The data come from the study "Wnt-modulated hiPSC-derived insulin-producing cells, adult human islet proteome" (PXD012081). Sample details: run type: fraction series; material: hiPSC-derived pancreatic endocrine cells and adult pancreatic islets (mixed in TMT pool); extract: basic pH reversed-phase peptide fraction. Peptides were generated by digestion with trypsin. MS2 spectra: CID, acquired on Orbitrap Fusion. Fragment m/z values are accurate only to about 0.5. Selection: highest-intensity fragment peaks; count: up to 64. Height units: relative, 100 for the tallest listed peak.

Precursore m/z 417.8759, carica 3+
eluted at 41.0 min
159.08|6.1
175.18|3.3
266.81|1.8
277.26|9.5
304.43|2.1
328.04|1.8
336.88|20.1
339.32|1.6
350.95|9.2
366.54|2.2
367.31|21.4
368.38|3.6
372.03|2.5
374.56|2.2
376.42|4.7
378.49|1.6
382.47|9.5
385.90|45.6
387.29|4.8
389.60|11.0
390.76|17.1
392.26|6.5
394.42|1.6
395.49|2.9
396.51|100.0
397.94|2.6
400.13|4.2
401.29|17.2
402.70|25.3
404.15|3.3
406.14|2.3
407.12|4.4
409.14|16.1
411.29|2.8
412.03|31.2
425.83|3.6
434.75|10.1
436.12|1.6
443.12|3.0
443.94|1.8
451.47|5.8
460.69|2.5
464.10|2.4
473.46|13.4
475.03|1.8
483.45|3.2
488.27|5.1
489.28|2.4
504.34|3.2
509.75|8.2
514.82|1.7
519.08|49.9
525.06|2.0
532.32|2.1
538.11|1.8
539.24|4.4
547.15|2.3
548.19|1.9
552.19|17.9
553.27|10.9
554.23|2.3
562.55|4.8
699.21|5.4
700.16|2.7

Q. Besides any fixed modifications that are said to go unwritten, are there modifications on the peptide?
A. Yes. Present: a TMT 6/10/11-plex tag on the N-terminus and oxidation on M5.

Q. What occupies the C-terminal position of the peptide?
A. R, that is, arginine.

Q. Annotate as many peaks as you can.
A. 175.18 -> y(1) | 552.19 -> y(4) | 699.21 -> y(5) | 443.12 -> y(6)^2 | 367.31 -> b(1) | 350.95 -> b(3)^2 | 401.29 -> b(4)^2 | 539.24 -> b(6)^2 | 412.03 -> prec-18^3 | 159.08 -> immonium W | 368.38 -> b(1) iso1 | 700.16 -> y(5) iso1

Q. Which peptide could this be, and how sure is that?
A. [TMT6plex]-HWFTM[Oxidation]ER
Probability: 0.99

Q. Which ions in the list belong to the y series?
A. y1, y4, y5 and y6.

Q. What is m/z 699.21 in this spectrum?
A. The peak at m/z 699.21 belongs to y(5), i.e. the last 5 residues (FTMER), charge 1+.